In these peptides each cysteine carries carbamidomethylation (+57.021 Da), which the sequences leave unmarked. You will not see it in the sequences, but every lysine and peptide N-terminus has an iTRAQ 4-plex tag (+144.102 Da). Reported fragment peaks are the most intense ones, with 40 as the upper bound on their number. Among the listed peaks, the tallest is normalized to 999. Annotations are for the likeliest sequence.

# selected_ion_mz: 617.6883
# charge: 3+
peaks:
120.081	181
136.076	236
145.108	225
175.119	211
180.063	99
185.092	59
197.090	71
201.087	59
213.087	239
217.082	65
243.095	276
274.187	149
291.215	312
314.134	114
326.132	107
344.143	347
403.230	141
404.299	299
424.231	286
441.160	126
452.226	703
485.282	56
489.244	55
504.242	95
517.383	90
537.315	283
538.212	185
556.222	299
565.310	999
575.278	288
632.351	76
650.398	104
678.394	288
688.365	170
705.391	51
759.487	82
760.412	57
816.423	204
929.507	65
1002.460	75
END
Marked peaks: 136.08 (Y immonium) | 145.11 (tag ion) | 274.19 (y1-NH3) | 291.22 (y1) | 404.30 (y2) | 504.24 (b3) | 517.38 (y3) | 575.28 (b4) | 688.37 (b5) | 759.49 (y5) | 816.42 (b6) | 929.51 (b7)
Possible peptides:
1. TEEALQLYNQIIK | 99%
Mass error: +2.0 ppm | Matched intensity: 28% | Cleavages seen: 9 of 12 | Protein match: Signal recognition particle subunit SRP72 (Srp72, F8VQC1) | Stretches of unproven order: T1-E3, N9-Q10

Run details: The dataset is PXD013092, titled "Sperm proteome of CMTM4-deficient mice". In terms of species, the sample is from Mus musculus. Experimental condition: material: sperm; itraq mix: Cmtm4 knockout and wild type. Peptides were produced with trypsin as the protease. Instrument for these spectra: Q Exactive.